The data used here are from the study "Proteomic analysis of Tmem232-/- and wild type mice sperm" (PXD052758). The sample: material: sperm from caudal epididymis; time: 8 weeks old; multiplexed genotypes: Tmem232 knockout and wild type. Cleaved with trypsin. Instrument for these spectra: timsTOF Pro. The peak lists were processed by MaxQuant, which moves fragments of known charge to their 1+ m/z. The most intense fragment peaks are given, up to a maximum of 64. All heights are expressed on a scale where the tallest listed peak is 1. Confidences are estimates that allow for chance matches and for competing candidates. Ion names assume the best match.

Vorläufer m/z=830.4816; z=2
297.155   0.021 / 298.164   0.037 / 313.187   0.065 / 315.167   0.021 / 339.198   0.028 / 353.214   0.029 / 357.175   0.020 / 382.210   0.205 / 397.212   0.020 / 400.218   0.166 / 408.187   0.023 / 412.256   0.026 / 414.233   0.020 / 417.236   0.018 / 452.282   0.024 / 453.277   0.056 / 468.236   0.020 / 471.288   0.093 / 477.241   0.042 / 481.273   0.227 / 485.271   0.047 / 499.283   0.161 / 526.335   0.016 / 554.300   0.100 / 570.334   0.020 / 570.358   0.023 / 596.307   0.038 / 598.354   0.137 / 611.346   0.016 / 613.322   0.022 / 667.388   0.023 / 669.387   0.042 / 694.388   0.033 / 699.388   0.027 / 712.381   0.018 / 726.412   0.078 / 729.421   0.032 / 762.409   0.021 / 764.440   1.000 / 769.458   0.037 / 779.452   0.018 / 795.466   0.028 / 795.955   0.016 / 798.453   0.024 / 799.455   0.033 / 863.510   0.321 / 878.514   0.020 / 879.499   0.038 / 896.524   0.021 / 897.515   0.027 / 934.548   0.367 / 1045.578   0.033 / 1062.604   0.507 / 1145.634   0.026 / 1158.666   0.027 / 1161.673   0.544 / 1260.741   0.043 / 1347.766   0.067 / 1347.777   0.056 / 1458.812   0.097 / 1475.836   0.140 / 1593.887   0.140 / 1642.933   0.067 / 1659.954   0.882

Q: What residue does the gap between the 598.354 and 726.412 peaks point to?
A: The two peaks differ by 128.058; this matches glutamine (Q), residue mass 128.059.

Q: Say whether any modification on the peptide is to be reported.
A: No modification to report.

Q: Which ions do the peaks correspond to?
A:
* 764.440 = y6
* 1659.954 = precursor
* 1161.673 = y10
* 1062.604 = y9
* 934.548 = y8
* 863.510 = y7
* 481.273 = b5-H2O
* 382.210 = b4-H2O
* 400.218 = b4
* 499.283 = b5
* 1475.836 = y13
* 598.354 = b6
* 554.300 = y4
* 1458.812 = y13-NH3
* 726.412 = b7
* 313.187 = b3
* 1347.777 = y12
* 1260.741 = y11
* 879.499 = b9-NH3
* 1045.578 = y9-NH3
* 729.421 = y13-H2O++
* 667.388 = y5
* 570.358 = a6
* 315.167 = internal QSV
* 297.155 = internal QSV-H2O
* 896.524 = b9
* 878.514 = b9-H2O
* 414.233 = internal QSVV

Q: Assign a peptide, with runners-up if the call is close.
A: ALQSVVQAVPLHELR
Reliability: very high

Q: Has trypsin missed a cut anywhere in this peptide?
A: Missed sites: 0.